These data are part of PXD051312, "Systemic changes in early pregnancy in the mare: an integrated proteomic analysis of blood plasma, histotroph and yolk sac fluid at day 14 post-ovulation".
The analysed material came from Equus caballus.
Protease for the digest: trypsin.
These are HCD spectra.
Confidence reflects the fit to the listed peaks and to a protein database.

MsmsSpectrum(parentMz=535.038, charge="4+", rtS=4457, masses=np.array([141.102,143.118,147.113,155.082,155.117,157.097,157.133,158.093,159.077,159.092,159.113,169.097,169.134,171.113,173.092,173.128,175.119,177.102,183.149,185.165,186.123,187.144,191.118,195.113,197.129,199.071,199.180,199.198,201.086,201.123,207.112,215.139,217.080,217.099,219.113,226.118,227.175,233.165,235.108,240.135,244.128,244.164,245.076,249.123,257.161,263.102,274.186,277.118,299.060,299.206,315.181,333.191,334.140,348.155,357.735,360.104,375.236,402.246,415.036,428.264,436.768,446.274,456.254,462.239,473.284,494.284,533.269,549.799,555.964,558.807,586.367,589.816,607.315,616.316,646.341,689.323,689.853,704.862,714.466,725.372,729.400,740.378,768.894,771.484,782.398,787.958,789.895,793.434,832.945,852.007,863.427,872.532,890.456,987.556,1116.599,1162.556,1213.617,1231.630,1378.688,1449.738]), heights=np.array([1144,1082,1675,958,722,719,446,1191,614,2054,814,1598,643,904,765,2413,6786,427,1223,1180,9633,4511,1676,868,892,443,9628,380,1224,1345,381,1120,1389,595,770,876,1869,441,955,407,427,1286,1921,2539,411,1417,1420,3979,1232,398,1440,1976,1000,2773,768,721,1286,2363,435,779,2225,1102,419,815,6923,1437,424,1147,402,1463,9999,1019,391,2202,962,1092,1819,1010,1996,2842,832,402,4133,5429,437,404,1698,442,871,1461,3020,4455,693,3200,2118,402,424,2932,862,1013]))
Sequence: IIGKFEAFDEDTGKLAQVR [very high, 99%]
Mods: none
Chemical formula: C96H153N25O30
Calculated mass: 2136.1215 Da
Intensity explained: 70%
Organism: Equus caballus
Residues whose order the peaks leave open: G3-K4
Peak annotations: 143.118 IG-CO internal, 158.093 y(1)-NH3, 159.077 TG internal, 171.113 IG internal, 173.092 EA-CO internal, 175.119 y(1), 186.123 GK internal, 191.118 AF-CO internal, 199.071 DT-H2O internal, 199.180 a(2), 201.086 EA internal, 217.080 DT internal, 219.113 AF internal, 227.175 b(2), 235.108 FD-CO internal, 245.076 DE internal, 249.123 FE-CO internal, 257.161 y(2)-NH3, 263.102 FD internal, 274.186 y(2), 277.118 FE internal, 299.206 IGK internal, 333.191 GKF internal, 334.140 AFD internal, 348.155 FEA internal, 357.735 y(6)(2+), 360.104 DED internal, 402.246 y(3), 436.768 y(8)(2+), 446.274 IGKF internal, 456.254 y(4)-NH3, 473.284 y(4), 494.284 y(9)(2+), 549.799 y(10)-H2O(2+), 558.807 y(10)(2+), 586.367 y(5), 607.315 y(11)-H2O(2+), 616.316 y(11)(2+), 689.853 y(12)(2+), 714.466 y(6), 725.372 y(13)(2+), 771.484 y(7), 789.895 y(14)(2+), 863.427 y(15)(2+), 872.532 y(8), 987.556 y(9), 1116.599 y(10), 1213.617 y(11)-H2O, 1231.630 y(11), 1378.688 y(12), 1449.738 y(13)